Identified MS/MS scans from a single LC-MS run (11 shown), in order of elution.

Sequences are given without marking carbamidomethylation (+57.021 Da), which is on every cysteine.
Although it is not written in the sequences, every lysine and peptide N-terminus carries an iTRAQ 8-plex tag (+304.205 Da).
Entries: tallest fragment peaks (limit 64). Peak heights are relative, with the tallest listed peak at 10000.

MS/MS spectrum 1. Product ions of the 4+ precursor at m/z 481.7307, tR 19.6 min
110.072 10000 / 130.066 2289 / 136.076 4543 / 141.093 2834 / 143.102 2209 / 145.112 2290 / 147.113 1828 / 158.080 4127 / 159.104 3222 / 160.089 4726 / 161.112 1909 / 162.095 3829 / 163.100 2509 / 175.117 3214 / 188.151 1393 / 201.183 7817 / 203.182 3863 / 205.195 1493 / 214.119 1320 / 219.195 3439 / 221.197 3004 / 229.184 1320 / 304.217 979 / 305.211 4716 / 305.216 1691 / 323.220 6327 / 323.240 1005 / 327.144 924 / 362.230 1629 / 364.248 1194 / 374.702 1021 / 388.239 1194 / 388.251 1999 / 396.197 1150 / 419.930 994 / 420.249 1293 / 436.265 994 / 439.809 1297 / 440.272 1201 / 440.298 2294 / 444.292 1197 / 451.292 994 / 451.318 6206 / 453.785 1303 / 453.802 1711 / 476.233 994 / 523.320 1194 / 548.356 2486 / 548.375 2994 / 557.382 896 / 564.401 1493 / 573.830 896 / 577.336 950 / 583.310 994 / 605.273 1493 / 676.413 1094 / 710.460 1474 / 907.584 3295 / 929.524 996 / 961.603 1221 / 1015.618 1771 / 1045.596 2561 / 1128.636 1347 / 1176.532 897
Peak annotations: 476.233 -> y3 +WDR | 605.273 -> y4 +E | 1176.532 -> y8 | 374.702 -> b4++ | 305.216 -> tag ion
Potential peptides:
#1 RGDDWNDREWDR | 0.90
Modifications: only the fixed ones
Calculated monoisotopic mass: 1922.8926 Da
Precursor error: +0.5 ppm
Share of listed intensity explained: 4%
Bond coverage: 3 of 11
From protein: Arsenite-resistance protein 2 (SRRT, A0ABI7W8R1)

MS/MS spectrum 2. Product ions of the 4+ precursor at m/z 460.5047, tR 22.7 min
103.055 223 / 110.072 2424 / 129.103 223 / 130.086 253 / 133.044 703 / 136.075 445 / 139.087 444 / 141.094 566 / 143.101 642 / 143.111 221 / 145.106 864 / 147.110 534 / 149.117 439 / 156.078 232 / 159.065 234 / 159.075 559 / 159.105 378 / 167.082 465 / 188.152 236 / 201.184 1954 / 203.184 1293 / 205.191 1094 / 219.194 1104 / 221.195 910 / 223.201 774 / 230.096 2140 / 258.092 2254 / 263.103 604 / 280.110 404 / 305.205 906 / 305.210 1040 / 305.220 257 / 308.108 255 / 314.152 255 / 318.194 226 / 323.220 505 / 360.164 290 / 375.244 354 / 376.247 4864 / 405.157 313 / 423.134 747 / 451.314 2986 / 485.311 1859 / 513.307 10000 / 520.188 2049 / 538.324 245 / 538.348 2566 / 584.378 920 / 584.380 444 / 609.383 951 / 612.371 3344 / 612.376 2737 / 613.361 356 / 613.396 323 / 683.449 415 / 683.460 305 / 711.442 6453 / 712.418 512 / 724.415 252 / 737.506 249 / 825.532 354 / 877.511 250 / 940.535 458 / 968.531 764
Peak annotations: 451.314 -> y1 +K | 538.348 -> y2 +S | 609.383 -> y3 +A | 724.415 -> y4 +D | 376.247 -> b1 +A | 513.307 -> b2 +H | 612.376 -> b3 +V | 711.442 -> b4 +V | 968.531 -> b6 +PC | 485.311 -> a2 | 584.380 -> a3 | 683.449 -> a4 | 940.535 -> a6 | 159.075 -> int AS | 230.096 -> int PC-CO | 258.092 -> int PC | 263.103 -> int FD | 280.110 -> int CF-CO | 308.108 -> int CF | 405.157 -> int PCF | 423.134 -> int CFD | 520.188 -> int PCFD | 110.072 -> H immonium | 133.044 -> C(cam) immonium | 305.210 -> tag ion
Potential peptides:
#1 AHVVPCFDASK | 0.99
Modifications: only the fixed ones
Calculated monoisotopic mass: 1837.9970 Da
Precursor error: -4.0 ppm
Share of listed intensity explained: 68%
Bond coverage: 9 of 10
From protein: Calponin-homology (CH) domain-containing protein (FLNA, A0ABI7VSR4)

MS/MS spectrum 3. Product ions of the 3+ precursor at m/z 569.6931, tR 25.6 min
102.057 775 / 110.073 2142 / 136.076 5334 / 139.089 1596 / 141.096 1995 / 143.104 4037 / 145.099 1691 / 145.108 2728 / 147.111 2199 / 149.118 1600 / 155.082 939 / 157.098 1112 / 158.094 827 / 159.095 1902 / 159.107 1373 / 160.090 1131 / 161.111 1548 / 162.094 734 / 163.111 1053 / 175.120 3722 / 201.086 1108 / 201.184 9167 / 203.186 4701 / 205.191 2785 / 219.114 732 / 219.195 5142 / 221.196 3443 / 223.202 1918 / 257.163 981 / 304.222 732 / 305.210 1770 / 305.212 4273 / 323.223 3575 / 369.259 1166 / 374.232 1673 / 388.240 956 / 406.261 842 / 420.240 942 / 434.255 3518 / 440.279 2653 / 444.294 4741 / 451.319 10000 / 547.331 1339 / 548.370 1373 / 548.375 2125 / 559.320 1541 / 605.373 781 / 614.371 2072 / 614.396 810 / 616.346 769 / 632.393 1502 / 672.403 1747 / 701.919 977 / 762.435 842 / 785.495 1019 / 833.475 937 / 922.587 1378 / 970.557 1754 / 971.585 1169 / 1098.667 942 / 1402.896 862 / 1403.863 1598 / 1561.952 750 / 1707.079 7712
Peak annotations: 175.120 -> y1 +R | 444.294 -> y4 +AVV | 559.320 -> y5 +D | 672.403 -> y6 +L | 785.495 -> y7 +I | 970.557 -> y9 +GQ | 369.259 -> b1++ +K | 922.587 -> b3 +GQ | 632.393 -> b6++ +ILD | 158.094 -> y1-NH3 | 257.163 -> y2-NH3 | 1707.079 -> p | 305.212 -> tag ion
Potential peptides:
#1 KGQILDAVVR | 0.90
Modifications: only the fixed ones
Calculated monoisotopic mass: 1706.0664 Da
Precursor error: -5.2 ppm
Share of listed intensity explained: 23%
Bond coverage: 6 of 9
From protein: catechol O-methyltransferase (COMT, A0ABI7ZGY3)

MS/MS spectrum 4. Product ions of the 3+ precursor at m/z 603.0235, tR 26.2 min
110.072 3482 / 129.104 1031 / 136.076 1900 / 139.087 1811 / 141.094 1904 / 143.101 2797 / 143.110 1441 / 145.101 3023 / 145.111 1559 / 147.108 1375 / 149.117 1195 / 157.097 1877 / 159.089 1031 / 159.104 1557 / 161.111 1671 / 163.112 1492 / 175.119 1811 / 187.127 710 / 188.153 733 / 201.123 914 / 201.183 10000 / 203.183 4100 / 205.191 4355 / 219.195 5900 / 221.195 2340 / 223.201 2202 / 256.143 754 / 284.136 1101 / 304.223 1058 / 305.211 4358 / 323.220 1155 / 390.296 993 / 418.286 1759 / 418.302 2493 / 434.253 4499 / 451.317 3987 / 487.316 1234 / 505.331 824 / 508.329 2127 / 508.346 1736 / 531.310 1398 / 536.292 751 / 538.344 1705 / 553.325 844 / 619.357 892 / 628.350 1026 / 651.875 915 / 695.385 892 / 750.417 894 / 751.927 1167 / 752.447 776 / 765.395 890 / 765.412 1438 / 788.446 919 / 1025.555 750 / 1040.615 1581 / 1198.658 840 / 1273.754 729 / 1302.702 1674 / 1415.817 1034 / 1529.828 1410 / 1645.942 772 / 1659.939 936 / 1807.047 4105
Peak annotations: 451.317 -> y1 +K | 538.344 -> y2 +S | 750.417 -> y4 +PD | 651.875 -> y8++ | 695.385 -> y9++ +S | 418.302 -> b1 +L | 505.331 -> b2 +S | 788.446 -> b4 +PW | 487.316 -> b2-H2O | 1040.615 -> b6-NH3 | 390.296 -> a1 | 1807.047 -> p | 159.089 -> W immonium | 305.211 -> tag ion
Potential peptides:
#1 LSPWIRPDSK | 0.90
Modifications: only the fixed ones
Calculated monoisotopic mass: 1806.0613 Da
Precursor error: -7.0 ppm
Share of listed intensity explained: 22%
Bond coverage: 6 of 9
From protein: Protein arginine N-methyltransferase 5 (PRMT5, A0ABI7XKM1)

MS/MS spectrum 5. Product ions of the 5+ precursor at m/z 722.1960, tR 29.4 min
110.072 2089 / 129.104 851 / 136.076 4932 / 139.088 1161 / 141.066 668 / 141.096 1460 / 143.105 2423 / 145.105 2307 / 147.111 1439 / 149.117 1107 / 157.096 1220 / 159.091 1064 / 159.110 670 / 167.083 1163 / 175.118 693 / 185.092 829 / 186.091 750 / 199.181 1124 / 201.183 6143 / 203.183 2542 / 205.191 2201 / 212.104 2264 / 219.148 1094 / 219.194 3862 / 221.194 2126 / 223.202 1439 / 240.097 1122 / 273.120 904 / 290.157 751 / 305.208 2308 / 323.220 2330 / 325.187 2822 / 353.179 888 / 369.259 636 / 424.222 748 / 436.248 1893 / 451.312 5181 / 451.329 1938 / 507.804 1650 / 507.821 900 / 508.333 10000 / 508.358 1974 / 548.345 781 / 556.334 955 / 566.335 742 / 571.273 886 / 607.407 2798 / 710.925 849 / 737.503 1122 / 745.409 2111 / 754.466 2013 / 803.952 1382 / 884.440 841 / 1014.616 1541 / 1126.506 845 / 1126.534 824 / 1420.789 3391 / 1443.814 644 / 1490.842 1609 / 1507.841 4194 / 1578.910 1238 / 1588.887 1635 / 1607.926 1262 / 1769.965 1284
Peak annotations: 451.312 -> y1 +K | 508.333 -> y2 +G | 607.407 -> y3 +V | 754.466 -> y4 +F | 737.503 -> b1 +K | 369.259 -> b1++ | 1014.616 -> b4 +YGG | 507.821 -> b4++ | 556.334 -> b5++ +P | 1420.789 -> b8 +PPD | 1507.841 -> b9 +S | 803.952 -> b10++ +V | 1769.965 -> b11 +Y | 745.409 -> b9-H2O++ | 1588.887 -> b10-H2O | 212.104 -> int GGP | 273.120 -> int SGQ | 571.273 -> int PSVGTE | 136.076 -> Y immonium
Potential peptides:
#1 KYGGPPPDSVYSGQQPSVGTEIFVGK | 0.90
Modifications: only the fixed ones
Calculated monoisotopic mass: 3605.9498 Da
Precursor error: -1.7 ppm
Share of listed intensity explained: 41%
Bond coverage: 11 of 25
From protein: Synaptotagmin binding cytoplasmic RNA interacting protein (SYNCRIP, A0ABI7Y5X3)

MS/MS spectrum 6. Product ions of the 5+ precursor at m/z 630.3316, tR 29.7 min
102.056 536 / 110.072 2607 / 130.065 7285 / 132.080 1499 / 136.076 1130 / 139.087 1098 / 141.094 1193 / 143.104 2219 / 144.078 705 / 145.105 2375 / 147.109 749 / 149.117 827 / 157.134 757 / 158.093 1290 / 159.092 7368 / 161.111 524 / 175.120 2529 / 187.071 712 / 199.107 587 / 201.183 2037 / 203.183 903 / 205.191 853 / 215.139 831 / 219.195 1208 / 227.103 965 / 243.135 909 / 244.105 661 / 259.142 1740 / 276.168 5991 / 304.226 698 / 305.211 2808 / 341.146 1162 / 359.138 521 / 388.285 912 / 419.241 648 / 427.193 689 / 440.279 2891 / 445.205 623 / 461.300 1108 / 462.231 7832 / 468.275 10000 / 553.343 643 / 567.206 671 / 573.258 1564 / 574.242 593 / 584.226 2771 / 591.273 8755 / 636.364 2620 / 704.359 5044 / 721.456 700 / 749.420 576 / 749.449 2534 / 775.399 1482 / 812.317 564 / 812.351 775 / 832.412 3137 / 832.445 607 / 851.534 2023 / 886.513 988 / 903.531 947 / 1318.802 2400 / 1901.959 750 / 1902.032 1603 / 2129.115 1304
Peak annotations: 175.120 -> y1 +R | 276.168 -> y2 +T | 462.231 -> y4 +GE | 591.273 -> y5 +E | 704.359 -> y6 +L | 775.399 -> y7 +A | 832.412 -> y8 +G | 468.275 -> b1 +Y | 636.364 -> b3 +PA | 749.449 -> b4 +L | 886.513 -> b5 +H | 1318.802 -> b6 +K | 440.279 -> b6+++ | 1902.032 -> b11 | 158.093 -> y1-NH3 | 259.142 -> y2-NH3 | 445.205 -> y4-NH3 | 573.258 -> y5-H2O | 574.242 -> y5-NH3 | 721.456 -> a4 | 187.071 -> int EG | 199.107 -> int PE-CO | 215.139 -> int LE-CO | 227.103 -> int PE | 243.135 -> int LE | 341.146 -> int PEN | 359.138 -> int DWG | 419.241 -> int PALH | 102.056 -> E immonium | 110.072 -> H immonium | 136.076 -> Y immonium | 159.092 -> W immonium | 305.211 -> tag ion
Potential peptides:
#1 YPALHKPENQDIDWGALEGETR | 0.99
Modifications: only the fixed ones
Calculated monoisotopic mass: 3146.6246 Da
Precursor error: -1.0 ppm
Share of listed intensity explained: 68%
Bond coverage: 13 of 21
From protein: Lymphocyte cytosolic protein 1 (LCP1, A0ABI7ZKA3)

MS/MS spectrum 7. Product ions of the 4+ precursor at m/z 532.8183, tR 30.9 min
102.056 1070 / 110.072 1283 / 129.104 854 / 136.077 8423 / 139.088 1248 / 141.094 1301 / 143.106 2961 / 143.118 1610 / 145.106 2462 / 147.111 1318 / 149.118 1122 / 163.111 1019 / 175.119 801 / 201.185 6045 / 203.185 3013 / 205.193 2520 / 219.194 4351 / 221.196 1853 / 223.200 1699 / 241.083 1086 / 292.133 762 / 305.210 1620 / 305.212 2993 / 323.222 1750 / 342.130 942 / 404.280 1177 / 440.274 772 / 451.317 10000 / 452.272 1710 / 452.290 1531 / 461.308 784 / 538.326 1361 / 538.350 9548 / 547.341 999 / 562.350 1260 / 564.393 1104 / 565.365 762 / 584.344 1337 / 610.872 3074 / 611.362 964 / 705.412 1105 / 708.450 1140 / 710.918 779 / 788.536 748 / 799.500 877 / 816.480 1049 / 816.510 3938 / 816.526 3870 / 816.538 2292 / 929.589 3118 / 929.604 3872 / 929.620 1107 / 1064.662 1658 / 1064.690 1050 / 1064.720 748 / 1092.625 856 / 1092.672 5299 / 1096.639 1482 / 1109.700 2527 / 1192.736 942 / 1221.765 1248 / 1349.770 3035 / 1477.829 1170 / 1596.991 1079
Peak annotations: 451.317 -> y1 +K | 538.350 -> y2 +S | 708.450 -> y4 +GI | 461.308 -> b1 +R | 816.526 -> b4 +LIE | 929.604 -> b5 +L | 1092.672 -> b6 +Y | 610.872 -> b7++ +Q | 1349.770 -> b8 +E | 710.918 -> b9++ +A | 1477.829 -> b10 +G | 799.500 -> b4-NH3 | 538.326 -> b6-NH3++ | 102.056 -> E immonium | 136.077 -> Y immonium | 305.212 -> tag ion
Potential peptides:
#1 RLIELYQEAGISK | 0.99
Modifications: only the fixed ones
Calculated monoisotopic mass: 2127.2513 Da
Precursor error: -3.4 ppm
Share of listed intensity explained: 42%
Bond coverage: 10 of 12
From protein: Transaldolase (TALDO1, A0ABI7W701)

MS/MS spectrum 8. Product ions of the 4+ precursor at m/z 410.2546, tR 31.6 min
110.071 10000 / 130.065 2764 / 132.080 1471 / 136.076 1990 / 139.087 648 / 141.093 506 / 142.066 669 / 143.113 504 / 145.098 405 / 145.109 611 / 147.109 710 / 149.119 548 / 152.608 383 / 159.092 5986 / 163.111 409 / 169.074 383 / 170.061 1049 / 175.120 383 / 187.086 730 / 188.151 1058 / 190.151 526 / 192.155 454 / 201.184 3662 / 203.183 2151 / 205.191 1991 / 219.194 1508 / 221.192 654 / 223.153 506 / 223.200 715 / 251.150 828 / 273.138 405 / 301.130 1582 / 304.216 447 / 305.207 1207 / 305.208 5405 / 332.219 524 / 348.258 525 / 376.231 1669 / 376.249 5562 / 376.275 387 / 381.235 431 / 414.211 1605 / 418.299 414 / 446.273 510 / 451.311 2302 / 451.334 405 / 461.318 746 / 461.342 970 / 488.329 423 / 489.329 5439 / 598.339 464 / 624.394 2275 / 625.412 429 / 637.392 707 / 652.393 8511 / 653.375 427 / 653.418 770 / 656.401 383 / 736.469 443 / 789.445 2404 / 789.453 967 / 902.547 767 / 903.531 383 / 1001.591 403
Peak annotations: 451.311 -> y1 +K | 637.392 -> y2 +W | 736.469 -> y3 +V | 376.249 -> b1 +A | 489.329 -> b2 +L | 652.393 -> b3 +Y | 789.453 -> b4 +H | 902.547 -> b5 +L | 1001.591 -> b6 +V | 348.258 -> a1 | 461.342 -> a2 | 624.394 -> a3 | 223.153 -> int HL-CO | 251.150 -> int HL | 301.130 -> int YH | 414.211 -> int LYH | 110.071 -> H immonium | 136.076 -> Y immonium | 159.092 -> W immonium | 305.208 -> tag ion
Potential peptides:
#1 ALYHLVWK | 0.99
Modifications: only the fixed ones
Calculated monoisotopic mass: 1636.9915 Da
Precursor error: -1.3 ppm
Share of listed intensity explained: 60%
Bond coverage: 7 of 7
From protein: Butyrophilin-like protein 1 (RNF8, A0ABI7YJB7)

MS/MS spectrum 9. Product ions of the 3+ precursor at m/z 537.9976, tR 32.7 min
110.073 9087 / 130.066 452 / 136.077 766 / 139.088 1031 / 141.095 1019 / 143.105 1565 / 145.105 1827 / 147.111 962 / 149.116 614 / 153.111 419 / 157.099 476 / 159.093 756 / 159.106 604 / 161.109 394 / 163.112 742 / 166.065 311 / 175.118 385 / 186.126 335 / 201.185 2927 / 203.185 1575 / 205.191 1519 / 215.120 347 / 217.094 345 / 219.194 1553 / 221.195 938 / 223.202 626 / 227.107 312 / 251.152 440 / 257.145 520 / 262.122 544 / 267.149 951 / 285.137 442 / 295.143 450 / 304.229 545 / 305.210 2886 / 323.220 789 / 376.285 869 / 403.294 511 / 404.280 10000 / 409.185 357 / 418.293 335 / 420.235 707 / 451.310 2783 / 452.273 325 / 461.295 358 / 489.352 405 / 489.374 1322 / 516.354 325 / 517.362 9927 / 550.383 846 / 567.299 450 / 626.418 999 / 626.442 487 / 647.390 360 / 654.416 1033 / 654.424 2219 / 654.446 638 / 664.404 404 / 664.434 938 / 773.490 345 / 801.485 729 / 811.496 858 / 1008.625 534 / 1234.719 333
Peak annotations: 451.310 -> y1 +K | 550.383 -> y2 +V | 664.434 -> y3 +N | 811.496 -> y4 +F | 404.280 -> b1 +V | 517.362 -> b2 +L | 654.424 -> b3 +H | 801.485 -> b4 +F | 647.390 -> y3-NH3 | 376.285 -> a1 | 489.374 -> a2 | 626.418 -> a3 | 773.490 -> a4 | 267.149 -> int FF-CO | 295.143 -> int FF | 409.185 -> int FFN | 110.073 -> H immonium | 305.210 -> tag ion
Potential peptides:
#1 VLHFFNVK | 0.99
Modifications: only the fixed ones
Calculated monoisotopic mass: 1610.9758 Da
Precursor error: -3.0 ppm
Share of listed intensity explained: 58%
Bond coverage: 7 of 7
From protein: SEC24 homolog D, COPII coat complex component (SEC24D, A0ABI7XND6)

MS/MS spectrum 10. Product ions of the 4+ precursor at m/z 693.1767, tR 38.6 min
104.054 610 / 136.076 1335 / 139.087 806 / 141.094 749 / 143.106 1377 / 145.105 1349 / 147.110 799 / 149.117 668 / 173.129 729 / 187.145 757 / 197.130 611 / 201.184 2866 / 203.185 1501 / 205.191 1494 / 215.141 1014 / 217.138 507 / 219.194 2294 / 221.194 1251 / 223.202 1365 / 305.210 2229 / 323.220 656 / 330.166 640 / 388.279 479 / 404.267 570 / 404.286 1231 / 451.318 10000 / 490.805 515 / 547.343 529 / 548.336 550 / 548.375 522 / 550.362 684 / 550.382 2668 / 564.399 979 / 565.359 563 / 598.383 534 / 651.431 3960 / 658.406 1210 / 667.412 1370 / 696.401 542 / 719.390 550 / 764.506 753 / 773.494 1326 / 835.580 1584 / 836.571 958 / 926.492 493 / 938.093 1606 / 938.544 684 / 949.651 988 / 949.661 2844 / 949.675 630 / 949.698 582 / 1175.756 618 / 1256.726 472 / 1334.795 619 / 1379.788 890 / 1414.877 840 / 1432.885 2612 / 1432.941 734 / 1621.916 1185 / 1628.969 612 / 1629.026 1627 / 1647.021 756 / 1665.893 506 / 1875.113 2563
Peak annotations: 451.318 -> y1 +K | 550.382 -> y2 +V | 651.431 -> y3 +T | 764.506 -> y4 +L | 404.286 -> b1 +V | 836.571 -> b2 +K | 949.661 -> b3 +I | 1175.756 -> b5 +PE | 667.412 -> b7++ +GT | 1432.885 -> b8 +V | 773.494 -> b9++ +L | 1647.021 -> b10 +T | 1875.113 -> b12 +LD | 658.406 -> b7-H2O++ | 1414.877 -> b8-H2O | 1629.026 -> b10-H2O | 330.166 -> int TLD | 104.054 -> M immonium | 305.210 -> tag ion
Potential peptides:
#1 VKIPEGTVLTLDMLTVK | 0.99
Modifications: only the fixed ones
Calculated monoisotopic mass: 2768.6854 Da
Precursor error: -2.8 ppm
Share of listed intensity explained: 49%
Bond coverage: 13 of 16
From protein: AFP-like domain-containing protein (NANS, A0ABI7WSV0)

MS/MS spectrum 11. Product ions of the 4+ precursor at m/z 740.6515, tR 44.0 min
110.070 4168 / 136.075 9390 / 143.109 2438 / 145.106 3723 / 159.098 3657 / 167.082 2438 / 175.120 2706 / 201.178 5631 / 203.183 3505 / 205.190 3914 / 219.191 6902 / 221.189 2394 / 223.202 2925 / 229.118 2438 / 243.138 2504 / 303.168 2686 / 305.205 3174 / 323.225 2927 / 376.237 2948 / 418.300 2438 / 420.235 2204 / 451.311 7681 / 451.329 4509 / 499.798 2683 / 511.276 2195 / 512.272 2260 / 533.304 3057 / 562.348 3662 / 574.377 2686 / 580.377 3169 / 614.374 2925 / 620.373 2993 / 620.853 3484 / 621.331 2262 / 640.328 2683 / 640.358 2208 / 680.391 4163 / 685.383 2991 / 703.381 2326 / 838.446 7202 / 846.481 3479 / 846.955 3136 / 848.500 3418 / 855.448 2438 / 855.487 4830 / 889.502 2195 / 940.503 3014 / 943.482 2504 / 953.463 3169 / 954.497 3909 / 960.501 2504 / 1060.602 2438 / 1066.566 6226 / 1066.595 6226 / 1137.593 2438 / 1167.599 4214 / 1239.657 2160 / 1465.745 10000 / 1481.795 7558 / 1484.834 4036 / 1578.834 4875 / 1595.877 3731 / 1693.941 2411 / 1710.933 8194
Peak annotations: 175.120 -> y1 +R | 511.276 -> y4 +AHQ | 640.328 -> y5 +E | 838.446 -> y7 +VV | 953.463 -> y8 +D | 1066.566 -> y9 +I | 1137.593 -> y10 +A | 620.373 -> b5++ | 1595.877 -> b8 +ENL | 855.487 -> b9++ +N | 846.481 -> b9-H2O++ | 846.955 -> b9-NH3++ | 110.070 -> H immonium
Potential peptides:
#1 MKELEENLNIAIDVVEAHQR | 0.90
Modifications: only the fixed ones
Calculated monoisotopic mass: 2958.6058 Da
Precursor error: -9.8 ppm
Share of listed intensity explained: 20%
Bond coverage: 10 of 19
From protein: Ataxin-10 (ATXN10, A0ABI7Y334)

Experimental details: Taxon: Felis catus. Protein digestion was performed with trypsin. Mass spectrometer: TripleTOF 5600.